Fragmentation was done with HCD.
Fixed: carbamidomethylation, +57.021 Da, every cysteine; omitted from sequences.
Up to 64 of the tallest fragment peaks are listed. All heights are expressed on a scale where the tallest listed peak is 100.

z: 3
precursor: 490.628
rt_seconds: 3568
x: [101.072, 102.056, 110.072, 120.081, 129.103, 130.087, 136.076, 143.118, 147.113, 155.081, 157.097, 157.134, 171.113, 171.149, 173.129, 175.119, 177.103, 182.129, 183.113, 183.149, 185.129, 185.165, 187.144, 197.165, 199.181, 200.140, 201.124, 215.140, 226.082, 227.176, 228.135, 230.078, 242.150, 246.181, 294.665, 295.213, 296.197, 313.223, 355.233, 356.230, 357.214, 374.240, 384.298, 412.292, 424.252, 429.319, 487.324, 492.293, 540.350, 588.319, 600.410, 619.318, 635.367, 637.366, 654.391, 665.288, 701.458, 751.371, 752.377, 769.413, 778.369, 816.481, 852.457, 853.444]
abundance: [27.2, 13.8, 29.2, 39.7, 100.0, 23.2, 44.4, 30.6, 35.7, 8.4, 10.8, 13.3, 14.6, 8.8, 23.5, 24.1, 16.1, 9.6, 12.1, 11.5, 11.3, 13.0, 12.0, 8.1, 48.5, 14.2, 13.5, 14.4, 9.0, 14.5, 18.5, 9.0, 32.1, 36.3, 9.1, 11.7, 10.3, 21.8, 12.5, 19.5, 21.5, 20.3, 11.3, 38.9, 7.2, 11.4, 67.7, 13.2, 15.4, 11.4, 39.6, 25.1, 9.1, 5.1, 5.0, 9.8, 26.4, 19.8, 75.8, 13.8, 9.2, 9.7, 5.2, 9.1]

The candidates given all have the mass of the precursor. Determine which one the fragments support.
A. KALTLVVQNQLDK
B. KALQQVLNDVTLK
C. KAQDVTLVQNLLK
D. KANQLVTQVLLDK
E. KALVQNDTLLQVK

(E)
Tally of matched b and y ions: 3 for A, 3 for B, 4 for C, 4 for D and 13 for E.

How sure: 99%
Marked peaks:
mz,ion
101.072,imm(Q)
129.103,y1-H2O
130.087,y1-NH3
147.113,y1
182.129,b2-H2O
183.113,b2-NH3
200.140,b2
246.181,y2
295.213,b3-H2O
296.197,b3-NH3
313.223,b3
355.233,LLQ internal
356.230,y3-H2O
357.214,y3-NH3
374.240,y3
384.298,a4
412.292,b4
424.252,y11^3
487.324,y4
540.350,b5
600.410,y5
637.366,b6-NH3
654.391,b6
701.458,y6
769.413,b7
816.481,y7
852.457,b8-H2O
853.444,b8-NH3